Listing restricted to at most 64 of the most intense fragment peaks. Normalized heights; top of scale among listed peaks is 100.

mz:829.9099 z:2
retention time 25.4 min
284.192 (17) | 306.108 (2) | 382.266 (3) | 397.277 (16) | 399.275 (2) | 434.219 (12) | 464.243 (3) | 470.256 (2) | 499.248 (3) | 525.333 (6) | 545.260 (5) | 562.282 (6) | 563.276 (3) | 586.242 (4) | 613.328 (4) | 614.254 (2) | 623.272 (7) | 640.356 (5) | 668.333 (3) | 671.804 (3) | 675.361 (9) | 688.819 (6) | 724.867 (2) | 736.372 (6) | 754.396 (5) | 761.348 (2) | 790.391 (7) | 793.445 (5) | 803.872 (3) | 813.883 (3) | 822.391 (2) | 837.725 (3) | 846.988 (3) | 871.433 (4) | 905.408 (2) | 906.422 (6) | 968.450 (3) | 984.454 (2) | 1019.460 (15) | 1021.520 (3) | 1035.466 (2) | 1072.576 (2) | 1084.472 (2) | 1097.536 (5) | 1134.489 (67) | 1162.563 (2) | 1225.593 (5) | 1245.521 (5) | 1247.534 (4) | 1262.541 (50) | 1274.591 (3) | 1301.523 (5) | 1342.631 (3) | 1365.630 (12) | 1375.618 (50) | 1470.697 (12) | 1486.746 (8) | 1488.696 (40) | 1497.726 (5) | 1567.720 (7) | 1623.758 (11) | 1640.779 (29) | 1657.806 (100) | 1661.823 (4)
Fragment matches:
284.192: b3
397.277: b4
434.219: y4
470.256: int ILQD
525.333: b5
545.260: y5-NH3
562.282: y5
623.272: y11-NH3++
640.356: b6
675.361: y6
754.396: b7
790.391: y7
905.408: y8
984.454: b9
1019.460: y9
1097.536: b10
1134.489: y10
1225.593: b11
1245.521: y11-NH3
1262.541: y11
1365.630: b13-H2O
1375.618: y12
1470.697: y13-H2O
1488.696: y13
Best candidate: GIILQDNDDLQGTEK
Match confidence: 99%
Modified residues: none; Theoretical neutral mass: 1657.8159 Da; Share of listed intensity explained: 57%; Bond coverage: 10 of 14; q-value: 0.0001; Species: Periconia digitata; Observed mass: 1657.805 Da; Order taken from the database: G1-I2, G12-K15

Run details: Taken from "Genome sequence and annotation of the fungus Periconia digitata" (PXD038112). The sample comes from Periconia digitata. Experimental condition: strain: Y3 (CNCM I-4278); material: mycelium. The digestion used trypsin. The peptides were measured on timsTOF Pro.